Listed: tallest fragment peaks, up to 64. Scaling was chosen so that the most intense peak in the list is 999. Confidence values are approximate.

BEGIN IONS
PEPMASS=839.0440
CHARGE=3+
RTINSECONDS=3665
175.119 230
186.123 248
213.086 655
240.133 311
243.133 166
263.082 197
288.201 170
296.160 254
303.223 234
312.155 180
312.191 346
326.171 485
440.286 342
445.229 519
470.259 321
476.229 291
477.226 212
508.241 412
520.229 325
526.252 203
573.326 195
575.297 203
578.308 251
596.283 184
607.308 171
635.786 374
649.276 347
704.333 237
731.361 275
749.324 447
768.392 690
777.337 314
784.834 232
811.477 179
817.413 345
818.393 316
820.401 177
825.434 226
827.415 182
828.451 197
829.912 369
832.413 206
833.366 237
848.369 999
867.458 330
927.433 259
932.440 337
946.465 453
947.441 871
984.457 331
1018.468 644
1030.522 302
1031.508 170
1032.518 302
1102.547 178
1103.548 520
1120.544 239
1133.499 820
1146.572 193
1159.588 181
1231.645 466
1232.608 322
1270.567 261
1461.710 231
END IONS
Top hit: C[Pyro-carbamidomethyl]FEKNEAIQAAHDAVAQEGQC[Carbamidomethyl]R, 70%
Peak annotations:
m/z 175.12: y1
m/z 520.23: y4
m/z 649.28: y5
m/z 777.34: y6
m/z 848.37: y7
m/z 947.44: y8
m/z 1018.47: y9
m/z 1133.50: y10
m/z 1270.57: y11
m/z 635.79: y11++
m/z 927.43: y17++
m/z 984.46: y18++
m/z 749.32: b13++
m/z 784.83: b14++
m/z 818.39: y15-H2O++
m/z 263.08: a2
m/z 833.37: prec-NH3+++

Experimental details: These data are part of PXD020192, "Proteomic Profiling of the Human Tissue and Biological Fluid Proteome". Derived from Homo sapiens. Conditions of this sample: material: medulla oblongata; clinical group: normal. The protease used was trypsin. The instrument was Q Exactive HF, and the fragmentation method was HCD.